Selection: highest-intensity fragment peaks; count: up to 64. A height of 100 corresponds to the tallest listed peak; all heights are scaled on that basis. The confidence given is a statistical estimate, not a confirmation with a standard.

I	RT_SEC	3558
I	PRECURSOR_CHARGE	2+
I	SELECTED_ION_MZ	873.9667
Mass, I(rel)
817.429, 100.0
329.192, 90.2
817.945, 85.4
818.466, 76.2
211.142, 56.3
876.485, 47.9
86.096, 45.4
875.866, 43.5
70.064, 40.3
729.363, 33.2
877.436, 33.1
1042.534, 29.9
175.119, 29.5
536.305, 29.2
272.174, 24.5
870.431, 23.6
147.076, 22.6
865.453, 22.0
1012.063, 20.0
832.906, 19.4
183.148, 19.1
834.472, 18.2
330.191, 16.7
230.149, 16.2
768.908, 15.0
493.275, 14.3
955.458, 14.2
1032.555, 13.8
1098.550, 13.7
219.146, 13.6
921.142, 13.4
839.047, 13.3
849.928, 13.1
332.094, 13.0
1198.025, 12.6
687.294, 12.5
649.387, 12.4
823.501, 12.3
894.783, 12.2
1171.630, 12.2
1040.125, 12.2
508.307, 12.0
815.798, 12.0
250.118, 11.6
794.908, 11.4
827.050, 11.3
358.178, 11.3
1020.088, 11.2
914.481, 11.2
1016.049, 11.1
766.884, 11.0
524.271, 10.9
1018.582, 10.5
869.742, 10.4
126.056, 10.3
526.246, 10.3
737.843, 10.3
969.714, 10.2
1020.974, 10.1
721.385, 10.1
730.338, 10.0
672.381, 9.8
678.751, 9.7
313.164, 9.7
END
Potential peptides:
* IPPEVLNALAGIDDPGR (prob. 0.99)
Mods: none | Calculated mass: 1745.9312 Da | Error: -7.1 ppm | Explained intensity: 39% | Cleavages seen: 8 of 16 | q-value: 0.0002 | Organism: Methylotuvimicrobium alcaliphilum | Neutral mass: 1745.919 Da
Ions assigned: 70.064 imm P, 86.096 imm L/I, 175.119 y1, 183.148 a2, 211.142 b2, 329.192 y3, 508.307 a5, 536.305 b5, 649.387 b6, 729.363 y7, 768.908 y15(2+), 817.429 y16(2+), 834.472 b8, 865.453 p-NH3(2+), 1018.582 b10, 1098.550 y11

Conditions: organism=Methylotuvimicrobium alcaliphilum 20Z. Protease: trypsin. Instrument = 6550 iFunnel Q-TOF LC/MS.